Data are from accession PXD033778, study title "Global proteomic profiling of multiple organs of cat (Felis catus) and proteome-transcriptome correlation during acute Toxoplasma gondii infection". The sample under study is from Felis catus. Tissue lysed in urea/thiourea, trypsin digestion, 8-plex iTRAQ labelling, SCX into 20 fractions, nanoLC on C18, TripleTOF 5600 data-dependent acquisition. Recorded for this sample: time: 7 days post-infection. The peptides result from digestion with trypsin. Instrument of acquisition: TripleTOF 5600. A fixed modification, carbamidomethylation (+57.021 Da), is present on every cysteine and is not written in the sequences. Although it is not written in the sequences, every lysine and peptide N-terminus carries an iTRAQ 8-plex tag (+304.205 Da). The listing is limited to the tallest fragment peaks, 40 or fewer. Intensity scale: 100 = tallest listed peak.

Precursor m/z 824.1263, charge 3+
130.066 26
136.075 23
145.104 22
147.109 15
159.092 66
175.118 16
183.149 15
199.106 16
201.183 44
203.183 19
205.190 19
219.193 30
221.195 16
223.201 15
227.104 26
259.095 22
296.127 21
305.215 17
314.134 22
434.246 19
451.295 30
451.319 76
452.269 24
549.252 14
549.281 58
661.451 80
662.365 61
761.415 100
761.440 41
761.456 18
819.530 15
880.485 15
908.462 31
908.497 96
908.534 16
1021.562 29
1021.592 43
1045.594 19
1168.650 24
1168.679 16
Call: EDLVFIFWAPESAPLK [high, 99%]
Modified residues: only the fixed ones
Chemical formula: C105[13C]14H180N24[15N]2O30
Monoisotopic mass: 2469.3769 Da
Intensity explained: 50%
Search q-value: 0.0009
From protein: ADF-H domain-containing protein (CFL2, A0ABI7WY90)
Location: 97-112
Order not fixed by the main ion series: E1-D2, W8-E11, S12-A13, P14-L15
Annotation: 159.092 -> immonium W, 199.106 -> internal PE-CO, 227.104 -> internal PE, 305.215 -> tag ion, 314.134 -> internal PES, 451.319 -> y1, 549.281 -> b2, 661.451 -> y3, 662.365 -> b3, 761.440 -> b4, 819.530 -> y5, 908.497 -> b5, 1021.592 -> b6, 1168.650 -> b7